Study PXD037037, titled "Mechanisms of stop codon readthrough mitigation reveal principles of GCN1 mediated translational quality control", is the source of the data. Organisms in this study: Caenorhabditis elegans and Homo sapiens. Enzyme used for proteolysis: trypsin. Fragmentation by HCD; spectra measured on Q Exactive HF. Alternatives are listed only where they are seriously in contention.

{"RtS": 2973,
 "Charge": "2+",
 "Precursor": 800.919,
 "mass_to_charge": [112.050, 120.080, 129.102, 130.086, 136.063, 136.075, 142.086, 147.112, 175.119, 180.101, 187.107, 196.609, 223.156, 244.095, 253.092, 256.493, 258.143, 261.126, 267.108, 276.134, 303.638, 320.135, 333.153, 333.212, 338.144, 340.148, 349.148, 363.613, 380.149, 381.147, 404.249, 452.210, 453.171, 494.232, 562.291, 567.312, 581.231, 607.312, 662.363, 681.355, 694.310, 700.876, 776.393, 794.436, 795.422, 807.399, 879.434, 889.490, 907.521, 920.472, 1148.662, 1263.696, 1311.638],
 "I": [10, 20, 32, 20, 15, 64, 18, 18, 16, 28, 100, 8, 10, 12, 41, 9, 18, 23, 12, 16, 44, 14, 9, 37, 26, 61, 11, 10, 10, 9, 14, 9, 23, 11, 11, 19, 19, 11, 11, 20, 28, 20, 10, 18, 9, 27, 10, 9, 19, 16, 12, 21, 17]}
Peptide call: AEHDQLLLNYAK(cm)K [75%]
Precursor neutral mass: 1599.823 Da
Fragment annotation: y1 147.11 | y2 333.21 | y3 404.25 | y4 567.31 | y5 681.36 | y6 794.44 | y7 907.52 | y9 1148.66 | y10 1263.70 | y11(2+) 700.88 | b3 338.14 | b4 453.17 | b5 581.23 | b6 694.31 | b7 807.40 | b8 920.47 | y1-H2O 129.10 | y1-NH3 130.09 | b3-H2O 320.14 | internal-HD 253.09 | internal-AK(cm) 258.14 | internal-EH 267.11 | internal-NYA 349.15 | internal-HDQ 381.15 | internal-HDQL 494.23 | imm(Y) 136.08